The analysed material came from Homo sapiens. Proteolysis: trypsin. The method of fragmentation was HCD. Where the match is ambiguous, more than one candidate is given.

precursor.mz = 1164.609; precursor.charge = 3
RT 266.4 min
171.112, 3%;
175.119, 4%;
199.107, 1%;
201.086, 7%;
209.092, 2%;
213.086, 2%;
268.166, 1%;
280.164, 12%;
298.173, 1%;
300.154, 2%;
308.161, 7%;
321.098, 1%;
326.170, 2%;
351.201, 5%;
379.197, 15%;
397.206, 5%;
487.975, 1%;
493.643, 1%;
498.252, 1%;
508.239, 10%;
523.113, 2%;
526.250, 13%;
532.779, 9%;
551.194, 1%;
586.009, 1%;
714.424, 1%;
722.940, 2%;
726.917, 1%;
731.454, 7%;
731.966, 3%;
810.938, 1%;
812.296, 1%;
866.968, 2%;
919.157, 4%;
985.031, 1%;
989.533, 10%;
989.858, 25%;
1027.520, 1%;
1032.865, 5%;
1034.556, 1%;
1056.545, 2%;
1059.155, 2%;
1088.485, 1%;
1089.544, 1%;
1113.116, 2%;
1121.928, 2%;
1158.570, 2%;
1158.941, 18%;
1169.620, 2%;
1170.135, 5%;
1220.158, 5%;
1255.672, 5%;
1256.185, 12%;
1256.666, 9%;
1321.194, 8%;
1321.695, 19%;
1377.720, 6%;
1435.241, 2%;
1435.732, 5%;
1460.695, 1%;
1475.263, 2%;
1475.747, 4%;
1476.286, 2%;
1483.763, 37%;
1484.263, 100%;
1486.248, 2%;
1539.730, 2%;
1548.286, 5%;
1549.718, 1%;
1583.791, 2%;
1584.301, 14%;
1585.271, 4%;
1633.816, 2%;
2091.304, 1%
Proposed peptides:
  EPVAEPDIMATNGVVHVITNVLQPPANRPQER (prob. 0.90)
Mods: none
Monoisotopic mass: 3490.7991 Da
Bond coverage: 14 of 31
Organism: Homo sapiens
Precursor neutral mass: 3490.805 Da
Order taken from the database: E1-V3, N12-V14, H16-V17, I18-Q23, P24-E31
Ions assigned: 175.119 is y1; 199.107 is a2; 209.092 is b2-H2O; 298.173 is a3; 300.154 is internal-VAE; 308.161 is b3-H2O; 326.170 is b3; 379.197 is b4-H2O; 397.206 is b4; 498.252 is a5; 508.239 is b5-H2O; 526.250 is b5; 532.779 is y9^2; 866.968 is y15^2; 985.031 is y17^2; 1034.556 is y18^2; 1158.570 is precursor-H2O^3; 1158.941 is precursor-NH3^3; 1169.620 is y21^2; 1220.158 is y22^2; 1255.672 is y23^2; 1321.194 is y24^2; 1321.695 is y24^2 M+1; 1377.720 is y25^2; 1435.241 is y26^2; 1435.732 is y26^2 M+1; 1475.263 is y27-NH3^2; 1483.763 is y27^2; 1484.263 is y27^2 M+1; 1548.286 is y28^2; 1583.791 is y29^2